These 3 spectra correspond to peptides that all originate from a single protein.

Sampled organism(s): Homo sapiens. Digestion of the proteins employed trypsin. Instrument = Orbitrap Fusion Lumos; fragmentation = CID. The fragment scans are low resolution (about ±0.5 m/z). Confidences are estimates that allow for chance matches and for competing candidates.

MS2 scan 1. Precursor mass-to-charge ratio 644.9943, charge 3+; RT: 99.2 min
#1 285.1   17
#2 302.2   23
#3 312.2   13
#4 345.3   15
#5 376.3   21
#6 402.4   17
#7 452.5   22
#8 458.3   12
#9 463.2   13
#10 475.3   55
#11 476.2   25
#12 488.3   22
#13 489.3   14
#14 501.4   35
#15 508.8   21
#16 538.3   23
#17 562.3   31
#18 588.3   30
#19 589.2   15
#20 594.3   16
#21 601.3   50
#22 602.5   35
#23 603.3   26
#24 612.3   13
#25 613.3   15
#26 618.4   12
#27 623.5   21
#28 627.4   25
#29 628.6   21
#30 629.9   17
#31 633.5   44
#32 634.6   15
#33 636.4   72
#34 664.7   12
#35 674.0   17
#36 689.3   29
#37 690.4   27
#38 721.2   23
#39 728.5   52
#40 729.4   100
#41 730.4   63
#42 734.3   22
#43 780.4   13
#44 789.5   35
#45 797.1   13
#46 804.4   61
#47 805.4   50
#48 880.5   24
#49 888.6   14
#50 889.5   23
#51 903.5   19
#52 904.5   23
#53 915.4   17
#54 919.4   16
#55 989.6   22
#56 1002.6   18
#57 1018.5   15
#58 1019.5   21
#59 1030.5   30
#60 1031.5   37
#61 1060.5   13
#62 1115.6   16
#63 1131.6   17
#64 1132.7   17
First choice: [TMT6plex]-EEIQWDVDTIYHR (confidence 0.99)
Fragment matches: 312.2 is y2 +HR | 475.3 is y3 +Y | 588.3 is y4 +I | 689.3 is y5 +T | 345.3 is y5++ | 804.4 is y6 +D | 903.5 is y7 +V | 452.5 is y7++ | 1018.5 is y8 +D | 488.3 is b2 +[TMT6plex]-EE | 601.3 is b3 +I | 729.4 is b4 +Q | 915.4 is b5 +W | 1030.5 is b6 +D | 589.2 is y4 isotope

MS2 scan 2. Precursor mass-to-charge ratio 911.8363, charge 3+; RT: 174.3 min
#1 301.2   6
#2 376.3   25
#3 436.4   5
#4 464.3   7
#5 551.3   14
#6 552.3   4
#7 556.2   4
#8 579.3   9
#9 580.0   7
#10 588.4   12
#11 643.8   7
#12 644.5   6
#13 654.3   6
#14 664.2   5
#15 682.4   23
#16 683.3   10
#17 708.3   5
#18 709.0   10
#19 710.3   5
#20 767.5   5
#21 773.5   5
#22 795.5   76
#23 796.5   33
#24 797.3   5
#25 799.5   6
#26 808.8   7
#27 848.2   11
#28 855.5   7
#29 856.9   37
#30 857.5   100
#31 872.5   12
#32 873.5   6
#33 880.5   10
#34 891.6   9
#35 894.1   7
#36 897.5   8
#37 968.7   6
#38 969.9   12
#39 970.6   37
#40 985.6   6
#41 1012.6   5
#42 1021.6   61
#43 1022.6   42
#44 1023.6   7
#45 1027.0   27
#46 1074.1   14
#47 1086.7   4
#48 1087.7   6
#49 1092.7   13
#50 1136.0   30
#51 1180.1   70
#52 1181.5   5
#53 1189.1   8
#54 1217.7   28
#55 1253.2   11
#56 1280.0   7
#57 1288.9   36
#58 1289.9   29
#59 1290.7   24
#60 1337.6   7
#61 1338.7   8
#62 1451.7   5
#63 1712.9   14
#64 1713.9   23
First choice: [TMT6plex]-AYSMILLPAEEEATLGARPDK[TMT6plex] (confidence 0.99)
Fragment matches: 376.3 is y1 +K[TMT6plex] | 588.4 is y3 +PD | 872.5 is y6 +GAR | 985.6 is y7 +L | 1086.7 is y8 +T | 579.3 is y9++ +A | 643.8 is y10++ +E | 708.3 is y11++ +E | 1712.9 is y14 +PAE | 856.9 is y14++ | 969.9 is y16++ +LL | 1027.0 is y17++ +I | 1136.0 is y19++ +SM | 301.2 is b1 +[TMT6plex]-A | 464.3 is b2 +Y | 551.3 is b3 +S | 682.4 is b4 +M | 795.5 is b5 +I | 1021.6 is b7 +LL | 1074.1 is b18++ | 1180.1 is b20++ +PD | 855.5 is y6-NH3 | 799.5 is y13-H2O++ | 848.2 is y14-H2O++ | 436.4 is a2 | 654.3 is a4 | 767.5 is a5 | 880.5 is a6 | 552.3 is b3 isotope | 683.3 is b4 isotope | 796.5 is b5 isotope | 873.5 is y6 isotope | 1022.6 is b7 isotope

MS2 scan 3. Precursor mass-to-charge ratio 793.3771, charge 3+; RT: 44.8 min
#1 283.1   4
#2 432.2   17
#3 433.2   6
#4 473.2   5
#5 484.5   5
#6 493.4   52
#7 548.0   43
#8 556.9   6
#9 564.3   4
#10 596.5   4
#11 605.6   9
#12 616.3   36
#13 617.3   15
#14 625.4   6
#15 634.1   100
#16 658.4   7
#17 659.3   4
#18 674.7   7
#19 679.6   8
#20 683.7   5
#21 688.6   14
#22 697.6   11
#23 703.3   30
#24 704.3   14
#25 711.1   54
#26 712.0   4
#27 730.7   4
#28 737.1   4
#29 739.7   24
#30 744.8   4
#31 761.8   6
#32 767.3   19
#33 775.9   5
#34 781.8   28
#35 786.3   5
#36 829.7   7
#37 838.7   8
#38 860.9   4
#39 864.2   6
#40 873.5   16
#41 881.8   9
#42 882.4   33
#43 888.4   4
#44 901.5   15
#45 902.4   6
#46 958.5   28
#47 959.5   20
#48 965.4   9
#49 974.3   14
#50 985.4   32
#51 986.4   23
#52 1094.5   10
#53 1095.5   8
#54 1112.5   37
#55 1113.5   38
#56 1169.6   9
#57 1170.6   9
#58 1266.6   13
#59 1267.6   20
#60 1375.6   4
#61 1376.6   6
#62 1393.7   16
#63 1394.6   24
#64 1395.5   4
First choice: [TMT6plex]-GWGQQDGPGPPSPGQSPSPC[Carbamidomethyl]R (confidence 0.99)
Fragment matches: 432.2 is y3 +PC[Carbamidomethyl]R | 616.3 is y5 +PS | 703.3 is y6 +S | 888.4 is y8 +GQ | 985.4 is y9 +P | 493.4 is y9++ | 1169.6 is y11 +PS | 1266.6 is y12 +P | 634.1 is y12++ | 711.1 is y14++ +PG | 739.7 is y15++ +G | 860.9 is y17++ +QD | 473.2 is b2 +[TMT6plex]-GW | 658.4 is b4 +GQ | 786.3 is b5 +Q | 901.5 is b6 +D | 958.5 is b7 +G | 1112.5 is b9 +PG | 605.6 is b10++ +P | 1393.7 is b12 +PS | 697.6 is b12++ | 881.8 is b16++ | 974.3 is b18++ +PS | 1094.5 is b9-H2O | 596.5 is b10-H2O++ | 1375.6 is b12-H2O | 1376.6 is b12-NH3 | 688.6 is b12-H2O++ | 737.1 is b13-H2O++ | 433.2 is y3 isotope | 617.3 is y5 isotope | 659.3 is b4 isotope | 704.3 is y6 isotope | 902.4 is b6 isotope | 959.5 is b7 isotope | 986.4 is y9 isotope

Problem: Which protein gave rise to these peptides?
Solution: Capping protein, Arp2/3 and myosin-I linker protein 2 (CARMIL2, Q6F5E8).

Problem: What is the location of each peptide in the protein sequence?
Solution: EEIQWDVDTIYHR (175-187), AYSMILLPAEEEATLGARPDK (1174-1194), GWGQQDGPGPPSPGQSPSPCR (1304-1324).

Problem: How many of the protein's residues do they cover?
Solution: Coverage 4% (55/1435 residues).